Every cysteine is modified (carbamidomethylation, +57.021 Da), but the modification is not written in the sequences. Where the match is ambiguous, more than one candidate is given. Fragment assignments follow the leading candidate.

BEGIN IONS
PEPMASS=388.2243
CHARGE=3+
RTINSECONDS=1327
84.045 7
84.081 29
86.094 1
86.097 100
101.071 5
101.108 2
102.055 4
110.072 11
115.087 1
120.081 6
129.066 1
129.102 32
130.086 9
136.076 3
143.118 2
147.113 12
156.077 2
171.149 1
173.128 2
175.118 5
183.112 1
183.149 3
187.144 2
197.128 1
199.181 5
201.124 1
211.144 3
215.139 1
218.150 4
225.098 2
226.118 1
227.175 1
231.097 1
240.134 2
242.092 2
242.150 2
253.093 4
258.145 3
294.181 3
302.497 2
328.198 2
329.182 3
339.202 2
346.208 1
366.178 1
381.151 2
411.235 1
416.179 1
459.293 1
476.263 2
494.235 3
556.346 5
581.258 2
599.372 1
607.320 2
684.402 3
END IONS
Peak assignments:
y1 147.113
y2 218.150
y3 346.208
y4 459.293
y5 556.346
y7 684.402
y8^2+ 411.235
b2 227.175
b4^2+ 240.134
b6 607.320
y1-H2O 129.102
y1-NH3 130.086
y2-NH3 201.124
y3-H2O 328.198
y3-NH3 329.182
a2 199.181
int(GA) 129.066
int(PI-CO) 183.149
int(PI) 211.144
int(DH-CO) 225.098
int(GAP) 226.118
int(IQ) 242.150
int(DH) 253.093
int(PIQ) 339.202
int(LDH) 366.178
int(DHGA) 381.151
imm. Q-NH3 84.045
imm. K-NH3 84.081
imm. L/I 86.097
imm. Q 101.071
imm. K 101.108
imm. H 110.072
Candidate: LLDHGAPIQAK 0.99
Modifications: none
Calculated mass: 1161.6506 Da
Error: +0.4 ppm
Backbone bonds with an ion: 8 of 10
From protein: Ankyrin-1 (ANK1, P16157)
Residues: 291-301
Organism: Homo sapiens
Measured neutral mass: 1161.651 Da
Peptide ends: one end was not made by the enzyme

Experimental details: The origin of the sample is Homo sapiens. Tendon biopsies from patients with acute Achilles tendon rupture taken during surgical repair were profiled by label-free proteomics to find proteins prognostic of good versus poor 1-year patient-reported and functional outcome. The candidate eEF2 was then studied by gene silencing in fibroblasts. Sample conditions: material: Achilles tendon biopsy; clinical group: acute Achilles tendon rupture; method: C18 nanoLC, Q Exactive HF, data-dependent HCD. The peptides result from digestion with trypsin. MS2 fragmentation method: HCD.